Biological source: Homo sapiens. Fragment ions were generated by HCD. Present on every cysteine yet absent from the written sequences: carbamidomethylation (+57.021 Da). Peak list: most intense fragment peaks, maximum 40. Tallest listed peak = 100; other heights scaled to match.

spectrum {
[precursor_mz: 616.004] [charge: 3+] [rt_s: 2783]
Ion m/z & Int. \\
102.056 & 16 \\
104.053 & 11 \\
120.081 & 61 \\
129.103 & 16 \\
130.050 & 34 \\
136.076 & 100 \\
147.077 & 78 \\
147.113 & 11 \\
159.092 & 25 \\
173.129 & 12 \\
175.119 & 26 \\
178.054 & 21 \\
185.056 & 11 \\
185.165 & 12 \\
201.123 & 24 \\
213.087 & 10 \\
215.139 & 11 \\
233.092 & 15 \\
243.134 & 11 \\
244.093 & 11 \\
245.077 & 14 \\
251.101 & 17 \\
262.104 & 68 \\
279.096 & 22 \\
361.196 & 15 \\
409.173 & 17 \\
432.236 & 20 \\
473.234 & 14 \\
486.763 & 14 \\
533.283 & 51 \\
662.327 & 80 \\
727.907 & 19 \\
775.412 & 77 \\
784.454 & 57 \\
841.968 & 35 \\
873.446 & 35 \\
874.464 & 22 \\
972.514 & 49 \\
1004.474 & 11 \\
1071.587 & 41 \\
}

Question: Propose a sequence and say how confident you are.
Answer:
1) YDLLRPDVVLETAWR 99%

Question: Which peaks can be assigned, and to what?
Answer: 136.076 immonium Y, 662.327 y5, 775.412 y6, 784.454 y13++, 533.283 y4, 972.514 b8, 1071.587 b9, 873.446 b7, 841.968 y14++, 175.119 y1, 159.092 immonium W, 279.096 b2, 432.236 y3, 727.907 y12++, 251.101 a2, 102.056 immonium E, 361.196 y2, 486.763 b8++, 243.134 LE internal, 215.139 LE-CO internal, 213.087 PD internal

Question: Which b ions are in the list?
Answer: b2, b7, b8 and b9.

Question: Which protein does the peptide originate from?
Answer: Clathrin heavy chain 1 (CLTC, Q00610), residues 1574 to 1588.

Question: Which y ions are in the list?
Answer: y1, y2, y3, y4, y5, y6, y12, y13 and y14.